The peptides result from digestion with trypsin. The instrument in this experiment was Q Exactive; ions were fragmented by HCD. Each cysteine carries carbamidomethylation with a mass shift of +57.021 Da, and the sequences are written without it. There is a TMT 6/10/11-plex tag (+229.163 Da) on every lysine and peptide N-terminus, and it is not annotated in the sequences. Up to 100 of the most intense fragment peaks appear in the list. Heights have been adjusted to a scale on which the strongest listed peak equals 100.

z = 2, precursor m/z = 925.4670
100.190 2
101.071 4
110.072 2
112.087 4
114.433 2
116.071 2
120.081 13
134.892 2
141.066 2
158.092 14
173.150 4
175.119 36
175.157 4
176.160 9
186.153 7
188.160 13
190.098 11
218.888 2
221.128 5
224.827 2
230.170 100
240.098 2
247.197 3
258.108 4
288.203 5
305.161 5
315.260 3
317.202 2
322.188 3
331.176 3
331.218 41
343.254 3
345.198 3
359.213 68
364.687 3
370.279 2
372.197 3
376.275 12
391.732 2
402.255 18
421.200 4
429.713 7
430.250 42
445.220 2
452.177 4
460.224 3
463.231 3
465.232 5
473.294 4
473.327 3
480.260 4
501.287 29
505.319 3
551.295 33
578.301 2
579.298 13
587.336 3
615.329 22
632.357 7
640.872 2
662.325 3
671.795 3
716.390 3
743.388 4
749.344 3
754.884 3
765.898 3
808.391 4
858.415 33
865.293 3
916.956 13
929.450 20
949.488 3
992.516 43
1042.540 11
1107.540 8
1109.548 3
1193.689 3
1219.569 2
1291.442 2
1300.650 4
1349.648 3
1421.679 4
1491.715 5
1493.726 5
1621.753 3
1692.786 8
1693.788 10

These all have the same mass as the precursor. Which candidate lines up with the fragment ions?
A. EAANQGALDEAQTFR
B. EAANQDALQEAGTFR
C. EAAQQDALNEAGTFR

Candidate B. Matched fragment ions of the b and y series: 11 for A, 17 for B and 9 for C.

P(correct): 99%
Explained peaks: 175.119 (y1) | 322.188 (y2) | 480.260 (y4) | 551.295 (y5) | 808.391 (y7) | 992.516 (y9) | 1107.540 (y10) | 1349.648 (y12) | 1491.715 (y14) | 359.213 (b1) | 430.250 (b2) | 501.287 (b3) | 615.329 (b4) | 743.388 (b5) | 858.415 (b6) | 929.450 (b7) | 1042.540 (b8) | 158.092 (y1-NH3) | 305.161 (y2-NH3) | 463.231 (y4-NH3) | 662.325 (y6-H2O) | 331.218 (a1) | 402.255 (a2) | 473.294 (a3) | 587.336 (a4) | 916.956 (parent-NH3^2+) | 240.098 (int(QE-H2O)) | 258.108 (int(QE)) | 101.071 (imm. Q) | 112.087 (imm. R-NH3) | 120.081 (imm. F) | 230.170 (cleaved tag)